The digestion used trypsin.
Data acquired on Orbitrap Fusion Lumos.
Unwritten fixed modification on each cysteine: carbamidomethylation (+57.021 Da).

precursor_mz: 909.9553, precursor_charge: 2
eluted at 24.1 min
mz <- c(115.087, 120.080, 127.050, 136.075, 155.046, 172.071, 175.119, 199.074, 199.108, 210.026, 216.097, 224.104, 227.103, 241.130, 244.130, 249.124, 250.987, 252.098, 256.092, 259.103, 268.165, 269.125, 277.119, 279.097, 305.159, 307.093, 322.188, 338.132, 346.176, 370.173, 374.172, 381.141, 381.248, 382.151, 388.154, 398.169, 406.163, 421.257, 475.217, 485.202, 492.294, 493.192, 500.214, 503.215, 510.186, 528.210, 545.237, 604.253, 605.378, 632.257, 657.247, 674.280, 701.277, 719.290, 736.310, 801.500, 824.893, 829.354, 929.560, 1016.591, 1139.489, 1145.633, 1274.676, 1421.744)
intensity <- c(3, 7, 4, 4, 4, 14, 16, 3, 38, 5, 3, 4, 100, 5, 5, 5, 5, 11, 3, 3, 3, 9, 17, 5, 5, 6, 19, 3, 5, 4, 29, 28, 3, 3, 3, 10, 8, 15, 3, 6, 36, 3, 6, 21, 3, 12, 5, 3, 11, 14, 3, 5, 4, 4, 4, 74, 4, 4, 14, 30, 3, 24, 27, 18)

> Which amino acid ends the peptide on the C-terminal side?
The residue is arginine (R).

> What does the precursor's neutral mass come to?
M = (m/z − 1.00728) × 2 = 1817.896 Da.

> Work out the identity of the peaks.
175.119 = y1 | 322.188 = y2 | 421.257 = y3 | 492.294 = y4 | 605.378 = y5 | 801.500 = y7 | 929.560 = y8 | 1016.591 = y9 | 1145.633 = y10 | 1274.676 = y11 | 1421.744 = y12 | 172.071 = b2 | 269.125 = b3 | 398.169 = b4 | 545.237 = b5 | 674.280 = b6 | 305.159 = y2-NH3 | 155.046 = b2-NH3 | 252.098 = b3-NH3 | 381.141 = b4-NH3 | 528.210 = b5-NH3 | 657.247 = b6-NH3 | 241.130 = a3 | 370.173 = a4 | 199.108 = internal PE-CO | 216.097 = internal SQ | 227.103 = internal PE | 249.124 = internal EF-CO | 277.119 = internal EF | 374.172 = internal PEF | 381.248 = internal PVIA | 388.154 = internal EFE-H2O | 406.163 = internal EFE | 493.192 = internal FEES | 503.215 = internal PEFE | 632.257 = internal PEFEE | 719.290 = internal PEFEES | 120.080 = imm. F

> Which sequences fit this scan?
1. GNPEFEESQPVIAVFR	99%

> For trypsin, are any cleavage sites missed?
Missed cleavages: none.